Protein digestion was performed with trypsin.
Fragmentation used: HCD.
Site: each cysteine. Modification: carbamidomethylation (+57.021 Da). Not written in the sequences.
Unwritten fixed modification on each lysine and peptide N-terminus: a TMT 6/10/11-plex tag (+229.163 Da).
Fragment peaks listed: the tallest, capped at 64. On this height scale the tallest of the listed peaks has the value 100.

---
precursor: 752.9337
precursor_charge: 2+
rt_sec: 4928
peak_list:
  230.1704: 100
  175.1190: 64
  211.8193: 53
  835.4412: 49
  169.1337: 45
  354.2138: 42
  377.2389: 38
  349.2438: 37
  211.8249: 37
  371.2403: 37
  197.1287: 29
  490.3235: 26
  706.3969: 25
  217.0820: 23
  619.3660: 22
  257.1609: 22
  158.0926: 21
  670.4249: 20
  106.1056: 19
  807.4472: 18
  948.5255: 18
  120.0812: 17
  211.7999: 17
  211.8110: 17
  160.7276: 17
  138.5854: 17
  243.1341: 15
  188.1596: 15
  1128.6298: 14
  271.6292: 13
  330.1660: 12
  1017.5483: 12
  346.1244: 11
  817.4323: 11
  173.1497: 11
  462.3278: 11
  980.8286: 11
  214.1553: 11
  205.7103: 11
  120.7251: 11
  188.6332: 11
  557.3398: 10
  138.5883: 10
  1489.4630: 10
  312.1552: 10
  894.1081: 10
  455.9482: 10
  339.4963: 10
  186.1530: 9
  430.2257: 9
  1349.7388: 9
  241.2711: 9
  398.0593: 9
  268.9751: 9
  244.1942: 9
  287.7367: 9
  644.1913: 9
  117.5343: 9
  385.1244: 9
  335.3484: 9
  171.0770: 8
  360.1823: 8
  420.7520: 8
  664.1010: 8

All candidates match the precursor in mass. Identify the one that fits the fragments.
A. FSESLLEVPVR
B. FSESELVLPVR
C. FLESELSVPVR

C - FLESELSVPVR. Number of matched b and y ions: 4 for A, 4 for B and 11 for C.

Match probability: 99%
Assigned peaks: imm(F) at 120.08; y1-NH3 at 158.09; VP-CO internal at 169.13; y1 at 175.12; VP internal at 197.13; ES internal at 217.08; cleaved tag at 230.17; LE internal at 243.13; y2-NH3 at 257.16; LES-H2O internal at 312.16; LES internal at 330.17; ESE internal at 346.12; a1 at 349.24; y3-NH3 at 354.21; y3 at 371.24; b1 at 377.24; a2 at 462.33; b2 at 490.32; y5 at 557.34; b3 at 619.37; y6 at 670.42; b4 at 706.40; a5 at 807.45; b5-H2O at 817.43; b5 at 835.44; b6 at 948.53; b7-H2O at 1017.55; y10 at 1128.63